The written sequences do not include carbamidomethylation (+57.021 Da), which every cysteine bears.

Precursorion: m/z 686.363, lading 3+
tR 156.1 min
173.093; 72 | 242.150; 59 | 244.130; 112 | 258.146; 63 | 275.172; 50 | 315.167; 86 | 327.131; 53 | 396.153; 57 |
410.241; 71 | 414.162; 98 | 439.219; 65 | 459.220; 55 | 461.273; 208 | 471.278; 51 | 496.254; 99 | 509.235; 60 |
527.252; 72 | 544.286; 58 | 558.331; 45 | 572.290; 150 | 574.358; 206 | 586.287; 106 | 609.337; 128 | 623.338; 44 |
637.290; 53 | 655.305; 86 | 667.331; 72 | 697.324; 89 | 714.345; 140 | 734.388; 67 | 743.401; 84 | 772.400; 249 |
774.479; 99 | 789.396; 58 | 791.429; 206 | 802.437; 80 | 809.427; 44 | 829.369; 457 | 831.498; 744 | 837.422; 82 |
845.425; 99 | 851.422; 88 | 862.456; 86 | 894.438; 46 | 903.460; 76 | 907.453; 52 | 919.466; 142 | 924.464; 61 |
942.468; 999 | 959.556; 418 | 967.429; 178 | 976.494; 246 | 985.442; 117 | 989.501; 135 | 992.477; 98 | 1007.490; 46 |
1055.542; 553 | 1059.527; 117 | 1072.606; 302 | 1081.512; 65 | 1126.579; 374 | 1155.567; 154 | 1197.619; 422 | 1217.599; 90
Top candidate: GLAACVPDNSLQGSLLSVQK
Confidence: probable, 90%
Other possibilities: none found
Modifications: only the fixed ones; Formula: C87H149N25O30S; Calculated monoisotopic mass: 2056.0623 Da; Explained intensity: 30%; Bond coverage: 9 of 19; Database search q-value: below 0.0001; Source protein: glutamate--tRNA ligase (TGRH88_067150, A0A7J6K1C9); Protein positions: 25-44; Taxon: Toxoplasma gondii
Assignments: 275.17 [y2]; 461.27 [y4]; 574.36 [y5]; 774.48 [y7]; 831.50 [y8]; 959.56 [y9]; 743.40 [y14 2+]; 242.15 [b3]; 572.29 [b6]; 985.44 [b10]; 258.15 [y2-NH3]; 471.28 [y9-H2O 2+]; 967.43 [b10-H2O]; 1081.51 [b11-NH3]; 315.17 [int NSL]; 327.13 [int PDN]; 414.16 [int PDNS]; 527.25 [int PDNSL]; 655.31 [int PDNSLQ]

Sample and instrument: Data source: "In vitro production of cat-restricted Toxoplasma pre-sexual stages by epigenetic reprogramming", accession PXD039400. The study covers Homo sapiens and Toxoplasma gondii RH. enzyme=trypsin. The instrument in this experiment was Q Exactive HF.